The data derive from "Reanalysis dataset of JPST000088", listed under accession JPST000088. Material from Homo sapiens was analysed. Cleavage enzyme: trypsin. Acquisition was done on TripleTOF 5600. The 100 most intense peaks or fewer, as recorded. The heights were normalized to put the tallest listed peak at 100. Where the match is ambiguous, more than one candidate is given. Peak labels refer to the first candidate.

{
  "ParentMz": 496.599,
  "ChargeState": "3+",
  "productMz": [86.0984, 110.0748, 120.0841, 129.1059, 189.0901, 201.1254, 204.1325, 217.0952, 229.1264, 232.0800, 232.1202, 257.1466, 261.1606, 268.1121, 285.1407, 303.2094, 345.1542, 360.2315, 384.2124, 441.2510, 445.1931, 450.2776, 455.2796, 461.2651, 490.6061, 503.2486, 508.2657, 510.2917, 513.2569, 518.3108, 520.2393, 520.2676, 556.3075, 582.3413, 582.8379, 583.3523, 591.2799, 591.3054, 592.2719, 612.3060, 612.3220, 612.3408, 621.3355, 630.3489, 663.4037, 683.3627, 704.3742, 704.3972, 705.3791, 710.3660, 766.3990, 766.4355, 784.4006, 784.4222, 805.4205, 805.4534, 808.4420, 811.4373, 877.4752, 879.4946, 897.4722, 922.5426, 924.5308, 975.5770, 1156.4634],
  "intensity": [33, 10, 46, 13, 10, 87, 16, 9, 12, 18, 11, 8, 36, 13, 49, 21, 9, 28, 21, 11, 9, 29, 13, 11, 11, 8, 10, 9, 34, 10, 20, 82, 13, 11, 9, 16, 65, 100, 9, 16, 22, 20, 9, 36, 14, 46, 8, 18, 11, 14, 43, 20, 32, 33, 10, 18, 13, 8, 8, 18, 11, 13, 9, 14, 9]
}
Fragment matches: 86.0984 is imm. L/I; 201.1254 is a2; 261.1606 is y2; 591.2799 is y5; 612.3060 is b5; 621.3355 is y11-H2O++; 683.3627 is b6; 704.3742 is y6; 766.3990 is b7-H2O; 784.4006 is b7; 805.4205 is y7; 897.4722 is b8
Candidate peptides:
1. DIFHVATLAC[Carbamidomethyl]VNK (probable)
Modified residues: carbamidomethylation on C10 | Elemental formula: C66H106N18O19S | Calculated monoisotopic mass: 1486.7602 Da | Bond coverage: 5 of 12 | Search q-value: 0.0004